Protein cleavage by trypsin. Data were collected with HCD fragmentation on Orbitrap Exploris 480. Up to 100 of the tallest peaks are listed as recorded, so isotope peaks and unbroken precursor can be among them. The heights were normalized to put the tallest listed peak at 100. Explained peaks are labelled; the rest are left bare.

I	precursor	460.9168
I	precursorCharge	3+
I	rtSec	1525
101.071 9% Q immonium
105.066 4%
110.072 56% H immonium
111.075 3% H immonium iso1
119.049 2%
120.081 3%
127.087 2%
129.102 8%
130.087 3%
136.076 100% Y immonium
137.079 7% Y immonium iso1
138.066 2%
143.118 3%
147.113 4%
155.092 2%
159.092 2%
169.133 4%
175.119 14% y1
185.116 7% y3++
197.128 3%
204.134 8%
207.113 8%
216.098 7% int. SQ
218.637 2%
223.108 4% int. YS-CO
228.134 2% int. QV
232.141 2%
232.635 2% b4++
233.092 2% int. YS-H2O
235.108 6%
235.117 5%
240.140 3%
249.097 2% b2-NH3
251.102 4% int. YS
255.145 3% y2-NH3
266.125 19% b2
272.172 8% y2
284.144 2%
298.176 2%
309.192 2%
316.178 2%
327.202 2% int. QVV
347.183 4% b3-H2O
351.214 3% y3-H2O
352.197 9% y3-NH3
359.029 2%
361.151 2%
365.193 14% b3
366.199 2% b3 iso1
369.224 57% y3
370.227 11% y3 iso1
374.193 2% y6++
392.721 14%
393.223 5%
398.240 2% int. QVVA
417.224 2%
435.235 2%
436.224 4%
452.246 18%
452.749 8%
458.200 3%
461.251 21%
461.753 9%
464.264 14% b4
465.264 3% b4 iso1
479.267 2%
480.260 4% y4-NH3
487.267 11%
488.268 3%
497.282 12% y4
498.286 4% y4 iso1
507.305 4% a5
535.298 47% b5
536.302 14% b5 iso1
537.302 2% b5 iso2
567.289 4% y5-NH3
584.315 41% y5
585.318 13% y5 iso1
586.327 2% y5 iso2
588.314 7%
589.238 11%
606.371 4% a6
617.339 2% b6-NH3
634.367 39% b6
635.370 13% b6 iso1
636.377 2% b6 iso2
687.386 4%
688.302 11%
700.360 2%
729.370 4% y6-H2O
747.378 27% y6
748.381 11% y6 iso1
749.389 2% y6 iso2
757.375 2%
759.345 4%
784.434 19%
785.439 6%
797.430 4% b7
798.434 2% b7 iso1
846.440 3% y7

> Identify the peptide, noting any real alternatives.
HQVVAVYSQPPR, almost certain
Likely also present: HPVTPWGK/2 at m/z 461.25, with 147.113 y1, 204.134 y2, 235.117 b2, 435.235 b4, 487.267 y4, 588.314 y5, 687.386 y6, 784.434 y7